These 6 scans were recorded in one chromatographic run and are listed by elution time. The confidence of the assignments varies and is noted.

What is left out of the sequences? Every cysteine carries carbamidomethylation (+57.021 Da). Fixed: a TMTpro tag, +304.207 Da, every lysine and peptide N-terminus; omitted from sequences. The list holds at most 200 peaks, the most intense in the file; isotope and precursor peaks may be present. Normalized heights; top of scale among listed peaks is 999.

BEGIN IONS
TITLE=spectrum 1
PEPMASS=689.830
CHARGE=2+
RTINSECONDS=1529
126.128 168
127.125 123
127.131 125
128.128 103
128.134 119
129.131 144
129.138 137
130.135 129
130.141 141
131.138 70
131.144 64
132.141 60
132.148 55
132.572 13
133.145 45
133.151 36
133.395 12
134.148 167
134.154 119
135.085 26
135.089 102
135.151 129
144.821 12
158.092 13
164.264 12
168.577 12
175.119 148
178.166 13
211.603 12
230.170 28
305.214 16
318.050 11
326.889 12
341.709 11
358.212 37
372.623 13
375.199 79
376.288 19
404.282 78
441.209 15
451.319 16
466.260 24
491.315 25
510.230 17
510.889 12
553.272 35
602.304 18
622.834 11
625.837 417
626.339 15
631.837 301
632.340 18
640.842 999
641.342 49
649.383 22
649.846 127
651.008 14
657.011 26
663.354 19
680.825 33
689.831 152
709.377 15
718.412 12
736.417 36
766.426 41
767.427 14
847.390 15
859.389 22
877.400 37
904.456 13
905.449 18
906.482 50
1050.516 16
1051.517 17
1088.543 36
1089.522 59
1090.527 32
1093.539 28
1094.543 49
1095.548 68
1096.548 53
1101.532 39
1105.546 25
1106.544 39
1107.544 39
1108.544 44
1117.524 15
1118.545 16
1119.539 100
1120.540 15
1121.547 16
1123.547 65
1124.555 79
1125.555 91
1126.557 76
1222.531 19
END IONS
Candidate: VSSASST(+79.97)AER 45%; or VSSASS(+79.97)TAER 45%; or VSSAS(+79.97)STAER 10%
Same sequence; the site is what is uncertain.
From protein: Afadin (AFDN, P55196); Taxon: Homo sapiens
Explained peaks, assuming the first:
  640.842 precursor-H3PO4^2
  126.128 reporter
  134.148 reporter
  689.831 precursor^2
  175.119 y1
  129.131 reporter
  130.141 reporter
  129.138 reporter
  130.135 reporter
  135.151 reporter
  127.131 reporter
  127.125 reporter
  134.154 reporter
  128.134 reporter
  128.128 reporter
  375.199 y3
  404.282 b1
  131.138 reporter
  131.144 reporter
  132.141 reporter
  132.148 reporter
  906.482 b7-H3PO4
  641.342 precursor-H3PO4^2 iso1
  133.145 reporter
  877.400 y9-H3PO4
  133.151 reporter
  736.417 b5
  680.825 precursor-H2O^2
  491.315 b2
  649.383 b4
  376.288 a1
  305.214 cleaved tag
  158.092 y1-NH3
  718.412 b5-H2O

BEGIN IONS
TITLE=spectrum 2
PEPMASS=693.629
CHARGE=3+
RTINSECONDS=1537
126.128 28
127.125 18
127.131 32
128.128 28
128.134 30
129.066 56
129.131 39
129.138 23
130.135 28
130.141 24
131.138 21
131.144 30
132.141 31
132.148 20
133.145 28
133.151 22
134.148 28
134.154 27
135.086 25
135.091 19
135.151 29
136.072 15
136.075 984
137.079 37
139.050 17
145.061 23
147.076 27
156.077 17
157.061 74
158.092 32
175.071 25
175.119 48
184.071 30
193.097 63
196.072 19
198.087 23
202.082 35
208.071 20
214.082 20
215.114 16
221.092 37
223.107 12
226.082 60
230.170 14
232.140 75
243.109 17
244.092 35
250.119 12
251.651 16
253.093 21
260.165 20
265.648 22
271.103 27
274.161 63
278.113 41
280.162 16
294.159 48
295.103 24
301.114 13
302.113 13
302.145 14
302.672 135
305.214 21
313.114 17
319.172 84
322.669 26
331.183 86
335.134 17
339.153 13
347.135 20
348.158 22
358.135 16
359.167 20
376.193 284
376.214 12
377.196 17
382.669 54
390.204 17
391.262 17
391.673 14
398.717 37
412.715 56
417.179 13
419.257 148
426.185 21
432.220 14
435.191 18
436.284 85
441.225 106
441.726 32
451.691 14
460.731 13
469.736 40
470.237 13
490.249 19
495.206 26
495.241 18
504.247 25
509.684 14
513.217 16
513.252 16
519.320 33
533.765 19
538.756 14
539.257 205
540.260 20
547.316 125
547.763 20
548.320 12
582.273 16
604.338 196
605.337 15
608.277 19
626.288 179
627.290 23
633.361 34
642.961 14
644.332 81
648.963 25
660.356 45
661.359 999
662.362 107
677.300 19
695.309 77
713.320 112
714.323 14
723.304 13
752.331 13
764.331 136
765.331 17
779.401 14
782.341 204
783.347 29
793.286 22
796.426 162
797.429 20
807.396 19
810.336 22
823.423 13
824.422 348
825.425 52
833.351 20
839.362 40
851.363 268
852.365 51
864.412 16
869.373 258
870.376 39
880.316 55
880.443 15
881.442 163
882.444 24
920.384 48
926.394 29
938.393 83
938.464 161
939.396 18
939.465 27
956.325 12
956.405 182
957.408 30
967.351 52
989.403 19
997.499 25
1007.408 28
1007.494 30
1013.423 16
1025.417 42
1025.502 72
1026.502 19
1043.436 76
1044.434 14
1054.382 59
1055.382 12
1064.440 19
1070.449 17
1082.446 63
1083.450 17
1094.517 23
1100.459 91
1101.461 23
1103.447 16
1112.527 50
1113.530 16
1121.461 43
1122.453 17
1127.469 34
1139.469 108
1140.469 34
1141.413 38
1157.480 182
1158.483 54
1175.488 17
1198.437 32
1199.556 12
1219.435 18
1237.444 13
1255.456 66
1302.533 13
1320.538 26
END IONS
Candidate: NQGGYGGSSSSS(+79.97)SYGSGR 65%; or NQGGYGGSSSS(+79.97)SSYGSGR 25%; or NQGGYGGSSSSSS(+79.97)YGSGR 10%
Same sequence; the site is what is uncertain.
Explained peaks, assuming the first:
  661.359 b4
  136.075 Imm-Y
  824.422 b5
  376.193 y4
  869.373 y9-H3PO4
  539.257 y5
  782.341 y8-H3PO4
  604.338 b3
  1157.480 y13-H3PO4
  956.405 y10-H3PO4
  626.288 y6
  881.442 b6
  796.426 a5
  938.464 b7
  419.257 b1
  547.316 b2
  662.362 b4 iso1
  1100.459 y12-H3PO4
  319.172 y3
  644.332 b4-NH3
  695.309 y7-H3PO4
  1043.436 y11-H3PO4
  232.140 y2
  157.061 SS-H2O internal
  1025.502 b8
  1255.456 y13
  193.097 GY-CO internal
  1054.382 y10
  880.316 y8
  1158.483 y13-H3PO4 iso1
  967.351 y9
  825.425 b5 iso1
  1112.527 b9
  175.119 y1
  278.113 GGY internal
  129.131 reporter
  870.376 y9-H3PO4 iso1
  1141.413 y11
  221.092 GY internal
  137.079 Imm-Y iso1
  202.082 GGS internal
  633.361 a4
  519.320 a2
  158.092 y1-NH3
  1198.437 y12
  127.131 reporter
  132.141 reporter
  131.144 reporter
  128.134 reporter
  1007.494 b8-H2O
  184.071 GGS-H2O internal
  957.408 y10-H3PO4 iso1
  783.347 y8-H3PO4 iso1
  135.151 reporter
  133.145 reporter
  128.128 reporter
  134.148 reporter
  126.128 reporter
  130.135 reporter
  147.076 SS-CO internal
  134.154 reporter
  939.465 b7 iso1
  1320.538 y14-H3PO4
  997.499 a8
  175.071 SS internal
  882.444 b6 iso1
  130.141 reporter
  627.290 y6 iso1
  145.061 GS internal
  1094.517 b9-H2O
  129.138 reporter
  1101.461 y12-H3PO4 iso1
  348.158 y7-H3PO4^2
  133.151 reporter
  793.286 y7
  305.214 cleaved tag
  131.138 reporter
  540.260 y5 iso1
  359.167 y4-NH3
  132.148 reporter
  797.429 a5 iso1
  1026.502 b8 iso1
  608.277 y6-H2O
  807.396 b5-NH3
  435.191 y9-H3PO4^2
  127.125 reporter
  335.134 GGYG internal
  377.196 y4 iso1
  391.262 a1
  243.109 QGG internal
  215.114 y2-NH3
  1113.530 b9 iso1
  864.412 b6-NH3
  605.337 b3 iso1
  1044.434 y11-H3PO4 iso1
  302.145 y3-NH3
  391.673 y8-H3PO4^2
  1237.444 y13-H2O
  548.320 b2 iso1
  1199.556 b10
  1055.382 y10 iso1

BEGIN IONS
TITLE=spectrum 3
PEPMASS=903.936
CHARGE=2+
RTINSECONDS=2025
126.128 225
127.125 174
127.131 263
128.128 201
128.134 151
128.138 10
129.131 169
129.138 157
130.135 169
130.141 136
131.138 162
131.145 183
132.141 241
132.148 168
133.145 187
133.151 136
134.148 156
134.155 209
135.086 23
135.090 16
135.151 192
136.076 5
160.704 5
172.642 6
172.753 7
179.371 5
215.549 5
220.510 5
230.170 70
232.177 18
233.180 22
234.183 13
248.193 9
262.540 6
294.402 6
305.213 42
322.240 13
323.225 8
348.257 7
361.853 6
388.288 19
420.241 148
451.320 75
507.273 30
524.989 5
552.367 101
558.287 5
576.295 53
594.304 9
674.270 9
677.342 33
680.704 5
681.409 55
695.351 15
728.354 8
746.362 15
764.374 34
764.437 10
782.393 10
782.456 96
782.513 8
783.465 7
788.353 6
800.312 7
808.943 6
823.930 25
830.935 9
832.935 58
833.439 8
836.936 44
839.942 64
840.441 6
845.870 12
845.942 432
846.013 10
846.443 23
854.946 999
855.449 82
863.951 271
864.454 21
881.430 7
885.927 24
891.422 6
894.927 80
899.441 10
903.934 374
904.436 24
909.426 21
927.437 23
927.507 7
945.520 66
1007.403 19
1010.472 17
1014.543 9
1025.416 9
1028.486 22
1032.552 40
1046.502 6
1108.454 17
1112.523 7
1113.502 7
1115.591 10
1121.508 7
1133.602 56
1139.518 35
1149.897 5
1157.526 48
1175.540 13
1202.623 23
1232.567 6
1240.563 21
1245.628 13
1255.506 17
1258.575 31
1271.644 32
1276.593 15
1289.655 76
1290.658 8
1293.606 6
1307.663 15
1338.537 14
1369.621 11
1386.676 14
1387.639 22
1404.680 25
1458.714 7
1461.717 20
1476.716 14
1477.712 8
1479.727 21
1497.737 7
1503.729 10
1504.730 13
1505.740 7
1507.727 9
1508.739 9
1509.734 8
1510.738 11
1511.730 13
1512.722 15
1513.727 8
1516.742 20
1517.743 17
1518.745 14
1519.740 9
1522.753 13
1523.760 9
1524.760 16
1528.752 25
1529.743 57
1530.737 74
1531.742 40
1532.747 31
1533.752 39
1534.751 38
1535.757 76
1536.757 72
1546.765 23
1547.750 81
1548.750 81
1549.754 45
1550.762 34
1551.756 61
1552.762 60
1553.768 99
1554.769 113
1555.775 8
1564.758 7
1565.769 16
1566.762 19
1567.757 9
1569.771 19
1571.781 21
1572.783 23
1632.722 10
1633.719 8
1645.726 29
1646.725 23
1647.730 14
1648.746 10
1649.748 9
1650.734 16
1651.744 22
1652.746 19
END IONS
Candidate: DSS(+79.97)TSYTETK 95%
Modifications: phosphorylation on S3; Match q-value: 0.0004; From protein: Apoptotic chromatin condensation inducer in the nucleus (ACIN1, Q9UKV3); Taxon: Homo sapiens
Explained peaks:
  854.946 precursor-H3PO4^2
  903.934 precursor^2
  127.131 reporter
  132.141 reporter
  126.128 reporter
  134.155 reporter
  128.128 reporter
  135.151 reporter
  133.145 reporter
  131.145 reporter
  127.125 reporter
  129.131 reporter
  130.135 reporter
  132.148 reporter
  131.138 reporter
  129.138 reporter
  134.148 reporter
  128.134 reporter
  420.241 b1
  130.141 reporter
  133.151 reporter
  552.367 y2
  782.456 y4
  855.449 precursor-H3PO4^2 iso1
  894.927 precursor-H2O^2
  1289.655 y9-H3PO4
  451.320 y1
  945.520 y5
  1133.602 y7
  681.409 y3
  576.295 b3-H3PO4
  1157.526 b8-H3PO4
  305.213 cleaved tag
  1032.552 y6
  764.374 b5-H3PO4
  677.342 b4-H3PO4
  1258.575 b9-H3PO4
  507.273 b2
  904.436 precursor^2 iso1
  927.437 b6-H3PO4
  1202.623 y8-H3PO4
  1028.486 b7-H3PO4
  1387.639 y9
  1007.403 b6-H2O
  1255.506 b8
  1108.454 b7-H2O
  1338.537 b9-H2O
  1369.621 y9-H2O
  1115.591 y7-H2O
  128.138 reporter
  1014.543 y6-H2O
  1025.416 b6
  674.270 b3
  1290.658 y9-H3PO4 iso1
  927.507 y5-H2O
  783.465 y4 iso1
  136.076 Imm-Y

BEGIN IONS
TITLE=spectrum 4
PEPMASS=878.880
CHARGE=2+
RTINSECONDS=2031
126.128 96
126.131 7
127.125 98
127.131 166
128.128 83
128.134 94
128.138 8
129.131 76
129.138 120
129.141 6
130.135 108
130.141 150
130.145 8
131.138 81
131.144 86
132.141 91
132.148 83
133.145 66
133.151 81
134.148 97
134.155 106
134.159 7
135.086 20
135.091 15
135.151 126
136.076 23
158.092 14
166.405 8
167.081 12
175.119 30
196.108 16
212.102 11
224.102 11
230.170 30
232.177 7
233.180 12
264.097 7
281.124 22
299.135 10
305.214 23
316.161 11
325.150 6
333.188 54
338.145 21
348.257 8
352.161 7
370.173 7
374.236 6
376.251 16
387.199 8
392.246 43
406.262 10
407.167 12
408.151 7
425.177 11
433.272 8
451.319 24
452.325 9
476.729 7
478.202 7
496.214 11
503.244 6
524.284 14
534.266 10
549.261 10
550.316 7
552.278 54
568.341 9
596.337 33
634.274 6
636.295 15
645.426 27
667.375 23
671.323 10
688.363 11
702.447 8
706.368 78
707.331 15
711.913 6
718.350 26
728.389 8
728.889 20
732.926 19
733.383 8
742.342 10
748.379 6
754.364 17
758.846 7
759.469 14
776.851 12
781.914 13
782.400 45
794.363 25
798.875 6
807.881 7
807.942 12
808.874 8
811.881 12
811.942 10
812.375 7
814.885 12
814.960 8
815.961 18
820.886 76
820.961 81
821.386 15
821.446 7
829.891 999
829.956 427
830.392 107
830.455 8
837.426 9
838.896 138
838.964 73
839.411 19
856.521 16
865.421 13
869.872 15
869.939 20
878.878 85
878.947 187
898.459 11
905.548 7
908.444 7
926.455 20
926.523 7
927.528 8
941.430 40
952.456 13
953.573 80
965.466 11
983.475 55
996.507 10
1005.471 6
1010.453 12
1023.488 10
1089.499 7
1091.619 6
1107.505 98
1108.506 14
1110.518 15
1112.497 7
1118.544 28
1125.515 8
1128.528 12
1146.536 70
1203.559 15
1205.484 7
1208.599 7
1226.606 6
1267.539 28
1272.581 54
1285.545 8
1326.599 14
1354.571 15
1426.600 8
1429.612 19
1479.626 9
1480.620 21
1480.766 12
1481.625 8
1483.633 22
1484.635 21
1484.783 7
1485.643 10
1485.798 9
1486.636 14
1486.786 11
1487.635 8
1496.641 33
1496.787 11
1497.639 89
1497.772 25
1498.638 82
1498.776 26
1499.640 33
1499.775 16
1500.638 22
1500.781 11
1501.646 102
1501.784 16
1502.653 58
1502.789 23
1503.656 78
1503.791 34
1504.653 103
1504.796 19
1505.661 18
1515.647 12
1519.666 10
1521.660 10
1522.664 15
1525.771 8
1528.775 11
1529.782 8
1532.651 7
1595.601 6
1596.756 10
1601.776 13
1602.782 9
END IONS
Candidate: SCPS(+79.97)FSASSEGTR 99%
Modifications: phosphorylation on S4; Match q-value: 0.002; From protein: Deoxycytidine kinase (DCK, P27707); Taxon: Homo sapiens
Explained peaks:
  829.891 precursor-H3PO4^2
  127.131 reporter
  130.141 reporter
  135.151 reporter
  129.138 reporter
  130.135 reporter
  830.392 precursor-H3PO4^2 iso1
  134.155 reporter
  1107.505 y11-H3PO4
  127.125 reporter
  134.148 reporter
  126.128 reporter
  128.134 reporter
  132.141 reporter
  131.144 reporter
  878.878 precursor^2
  128.128 reporter
  132.148 reporter
  133.151 reporter
  131.138 reporter
  129.131 reporter
  133.145 reporter
  552.278 b2
  333.188 y3
  392.246 b1
  941.430 y9
  175.119 y1
  1267.539 y12-H3PO4
  718.350 b4-H3PO4
  794.363 y8
  305.214 cleaved tag
  1110.518 b8-H3PO4
  636.295 y6
  869.872 precursor-H2O^2
  707.331 y7
  158.092 y1-NH3
  1326.599 b10-H3PO4
  1108.506 y11-H3PO4 iso1
  524.284 a2
  952.456 b6-H3PO4
  865.421 b5-H3PO4
  1010.453 y10-H3PO4
  316.161 y3-NH3
  534.266 b2-H2O
  1023.488 b7-H3PO4
  549.261 y5
  128.138 reporter
  130.145 reporter
  1205.484 y11
  134.159 reporter
  126.131 reporter
  129.141 reporter
  634.274 y12-H3PO4^2

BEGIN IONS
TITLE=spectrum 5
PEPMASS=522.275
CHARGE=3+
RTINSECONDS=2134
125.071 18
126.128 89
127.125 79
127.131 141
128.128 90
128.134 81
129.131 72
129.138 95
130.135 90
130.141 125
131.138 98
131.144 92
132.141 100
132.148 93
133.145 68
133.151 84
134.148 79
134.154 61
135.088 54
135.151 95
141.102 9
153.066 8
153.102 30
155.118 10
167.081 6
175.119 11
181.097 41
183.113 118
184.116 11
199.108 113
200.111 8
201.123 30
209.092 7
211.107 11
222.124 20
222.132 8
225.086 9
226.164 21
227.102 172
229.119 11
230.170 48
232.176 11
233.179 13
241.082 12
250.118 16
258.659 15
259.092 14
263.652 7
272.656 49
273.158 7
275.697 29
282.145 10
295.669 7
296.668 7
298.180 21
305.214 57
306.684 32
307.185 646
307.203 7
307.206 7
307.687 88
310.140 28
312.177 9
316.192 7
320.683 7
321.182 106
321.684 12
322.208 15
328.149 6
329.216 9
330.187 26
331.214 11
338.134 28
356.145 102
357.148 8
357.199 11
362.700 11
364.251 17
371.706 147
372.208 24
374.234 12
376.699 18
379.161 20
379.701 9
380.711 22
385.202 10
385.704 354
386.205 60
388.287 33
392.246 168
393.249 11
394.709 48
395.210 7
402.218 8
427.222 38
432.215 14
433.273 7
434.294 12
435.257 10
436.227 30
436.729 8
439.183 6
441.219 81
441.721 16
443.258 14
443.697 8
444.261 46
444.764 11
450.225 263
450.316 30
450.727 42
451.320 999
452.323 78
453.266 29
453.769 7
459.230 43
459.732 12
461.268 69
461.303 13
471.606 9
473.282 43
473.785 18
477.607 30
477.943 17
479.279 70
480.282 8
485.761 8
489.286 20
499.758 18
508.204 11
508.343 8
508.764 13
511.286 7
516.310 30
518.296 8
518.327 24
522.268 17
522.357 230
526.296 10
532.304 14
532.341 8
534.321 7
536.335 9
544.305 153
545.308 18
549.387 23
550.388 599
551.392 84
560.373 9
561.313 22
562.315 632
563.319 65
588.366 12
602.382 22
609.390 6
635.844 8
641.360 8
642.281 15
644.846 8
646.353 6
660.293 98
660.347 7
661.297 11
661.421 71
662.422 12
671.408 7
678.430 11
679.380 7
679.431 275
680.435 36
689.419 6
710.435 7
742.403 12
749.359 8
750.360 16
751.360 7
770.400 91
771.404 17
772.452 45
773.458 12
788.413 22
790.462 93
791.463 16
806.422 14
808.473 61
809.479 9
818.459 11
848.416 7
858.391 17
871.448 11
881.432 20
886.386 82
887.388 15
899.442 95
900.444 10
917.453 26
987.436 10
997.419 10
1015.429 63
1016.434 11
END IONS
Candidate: SST(+79.97)PEEVK 95%
Modifications: phosphorylation on T3; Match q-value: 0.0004; From protein: Cofilin-1 (CFL1, P23528); Taxon: Homo sapiens
Explained peaks:
  451.320 y1
  562.315 b3-H3PO4
  550.388 y2
  679.431 y3
  227.102 PE internal
  392.246 b1
  127.131 reporter
  130.141 reporter
  199.108 PE-CO internal
  356.145 PEE internal
  132.141 reporter
  660.293 b3
  131.138 reporter
  135.151 reporter
  129.138 reporter
  132.148 reporter
  790.462 y4-H2O
  131.144 reporter
  128.128 reporter
  130.135 reporter
  126.128 reporter
  133.151 reporter
  551.392 y2 iso1
  886.386 b5
  128.134 reporter
  127.125 reporter
  134.148 reporter
  452.323 y1 iso1
  129.131 reporter
  661.421 y3-H2O
  479.279 b2
  461.268 b2-H2O
  133.145 reporter
  563.319 b3-H3PO4 iso1
  1015.429 b6
  808.473 y4
  134.154 reporter
  305.214 cleaved tag
  444.261 y5-H2O^2
  680.435 y3 iso1
  201.123 EV-CO internal
  275.697 y2^2
  453.266 y5^2
  338.134 PEE-H2O internal
  917.453 b6-H3PO4
  788.413 b5-H3PO4
  226.164 y1^2
  858.391 a5
  364.251 a1
  791.463 y4-H2O iso1
  887.388 b5 iso1
  642.281 b3-H2O
  259.092 EE internal
  434.294 y1-NH3
  241.082 EE-H2O internal
  662.422 y3-H2O iso1
  211.107 EV-H2O internal
  331.214 y3-H2O^2
  393.249 b1 iso1
  1016.434 b6 iso1
  661.297 b3 iso1
  229.119 EV internal
  444.764 y5-H2O^2 iso1
  987.436 a6
  997.419 b6-H2O
  809.479 y4 iso1
  480.282 b2 iso1
  357.148 PEE internal iso1
  200.111 PE-CO internal iso1
  209.092 PE-H2O internal
  453.769 y5^2 iso1

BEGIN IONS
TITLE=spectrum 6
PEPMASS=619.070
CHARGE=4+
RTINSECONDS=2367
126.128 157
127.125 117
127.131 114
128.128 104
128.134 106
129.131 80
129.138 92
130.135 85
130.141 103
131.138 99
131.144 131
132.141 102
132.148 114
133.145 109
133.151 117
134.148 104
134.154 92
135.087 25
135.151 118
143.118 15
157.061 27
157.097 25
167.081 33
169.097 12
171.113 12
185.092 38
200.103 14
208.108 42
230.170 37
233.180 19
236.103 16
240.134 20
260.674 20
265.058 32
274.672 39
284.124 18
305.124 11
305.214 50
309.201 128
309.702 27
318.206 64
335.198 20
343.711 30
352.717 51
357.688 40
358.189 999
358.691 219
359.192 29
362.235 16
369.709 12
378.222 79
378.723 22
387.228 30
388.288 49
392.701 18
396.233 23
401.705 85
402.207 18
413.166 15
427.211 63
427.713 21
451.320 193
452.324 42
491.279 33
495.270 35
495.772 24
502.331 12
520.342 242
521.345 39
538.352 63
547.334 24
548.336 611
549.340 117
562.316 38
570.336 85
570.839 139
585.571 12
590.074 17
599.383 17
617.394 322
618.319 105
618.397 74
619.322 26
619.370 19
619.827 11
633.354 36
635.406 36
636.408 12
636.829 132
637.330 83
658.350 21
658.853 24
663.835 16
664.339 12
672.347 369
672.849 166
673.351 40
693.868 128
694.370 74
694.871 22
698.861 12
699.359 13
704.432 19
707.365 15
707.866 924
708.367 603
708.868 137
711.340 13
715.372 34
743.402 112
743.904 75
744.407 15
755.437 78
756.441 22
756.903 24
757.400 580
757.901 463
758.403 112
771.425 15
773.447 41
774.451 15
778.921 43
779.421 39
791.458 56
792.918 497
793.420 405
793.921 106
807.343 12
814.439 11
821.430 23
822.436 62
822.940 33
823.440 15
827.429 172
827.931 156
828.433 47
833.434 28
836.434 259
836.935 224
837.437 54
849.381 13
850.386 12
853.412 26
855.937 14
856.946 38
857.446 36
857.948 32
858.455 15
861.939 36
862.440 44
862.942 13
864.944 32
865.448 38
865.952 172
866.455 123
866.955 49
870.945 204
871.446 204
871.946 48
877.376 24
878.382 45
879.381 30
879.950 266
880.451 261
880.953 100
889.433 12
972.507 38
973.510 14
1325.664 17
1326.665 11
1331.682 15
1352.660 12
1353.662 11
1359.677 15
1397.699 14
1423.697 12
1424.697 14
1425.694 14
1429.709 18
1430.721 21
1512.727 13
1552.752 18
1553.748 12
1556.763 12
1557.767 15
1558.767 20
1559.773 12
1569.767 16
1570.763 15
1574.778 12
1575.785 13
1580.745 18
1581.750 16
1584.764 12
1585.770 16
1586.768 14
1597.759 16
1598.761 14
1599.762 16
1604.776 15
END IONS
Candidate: GEAAAERPGEAAVASSPS(+79.97)K 90%; or GEAAAERPGEAAVASS(+79.97)PSK 5%
Same sequence; the site is what is uncertain.
Modifications: phosphorylation on S18; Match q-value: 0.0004; From protein: Myristoylated alanine-rich C-kinase substrate (MARCKS, P29966); Taxon: Homo sapiens
Explained peaks, assuming the first:
  358.189 y3^2
  707.866 b12^2
  708.367 b12^2 iso1
  757.400 b13^2
  792.918 b14^2
  757.901 b13^2 iso1
  793.420 b14^2 iso1
  672.347 b11^2
  617.394 y3-H3PO4
  879.950 b16^2
  880.451 b16^2 iso1
  836.434 b15^2
  520.342 y2-H3PO4
  836.935 b15^2 iso1
  358.691 y3^2 iso1
  870.945 b16-H2O^2
  871.446 b16-H2O^2 iso1
  451.320 y1
  827.429 b15-H2O^2
  672.849 b11^2 iso1
  126.128 reporter
  827.931 b15-H2O^2 iso1
  708.868 b12^2 iso2
  636.829 b10^2
  131.144 reporter
  309.201 y3-H3PO4^2
  135.151 reporter
  127.125 reporter
  133.151 reporter
  127.131 reporter
  132.148 reporter
  758.403 b13^2 iso2
  133.145 reporter
  793.921 b14^2 iso2
  128.134 reporter
  128.128 reporter
  134.148 reporter
  130.141 reporter
  132.141 reporter
  880.953 b16^2 iso2
  131.138 reporter
  134.154 reporter
  129.138 reporter
  130.135 reporter
  401.705 y4^2
  637.330 b10^2 iso1
  129.131 reporter
  618.397 y3-H3PO4 iso1
  791.458 y5-H3PO4
  837.437 b15^2 iso2
  352.717 y4-H3PO4^2
  305.214 cleaved tag
  871.946 b16-H2O^2 iso2
  828.433 b15-H2O^2 iso2
  452.324 y1 iso1
  673.351 b11^2 iso2
  521.345 y2-H3PO4 iso1
  185.092 SP internal
  562.316 b3
  972.507 b7-NH3
  633.354 b4
  495.270 b7^2
  715.372 y3
  491.279 b2
  167.081 SP-H2O internal
  265.058 PS(+79.97) internal
  359.192 y3^2 iso2
  833.434 b6
  309.702 y3-H3PO4^2 iso1
  157.097 SP-CO internal
  495.772 b7^2 iso1
  396.233 y5-H3PO4^2
  260.674 y2-H3PO4^2
  704.432 y4-H3PO4
  402.207 y4^2 iso1
  284.124 PGE internal
  392.701 y4-H2O^2
  663.835 b11-NH3^2
  362.235 b1
  143.118 AV-CO internal
  1397.699 b12-NH3
  973.510 b7-NH3 iso1
  699.359 b12-NH3^2
  664.339 b11-NH3^2 iso1
  889.433 y5
  171.113 AV internal
  698.861 b12-H2O^2

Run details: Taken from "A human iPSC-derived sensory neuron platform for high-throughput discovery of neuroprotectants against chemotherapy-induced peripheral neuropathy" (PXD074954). The sample under study is from Homo sapiens. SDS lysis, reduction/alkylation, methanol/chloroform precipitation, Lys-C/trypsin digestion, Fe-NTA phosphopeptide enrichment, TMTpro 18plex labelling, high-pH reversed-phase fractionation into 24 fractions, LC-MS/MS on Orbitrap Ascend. Sample details: run type: fraction series; extract: Fe-NTA phosphopeptide enrichment; fraction: 21. The protease here was trypsin. How were the spectra acquired? On Orbitrap Ascend, using HCD.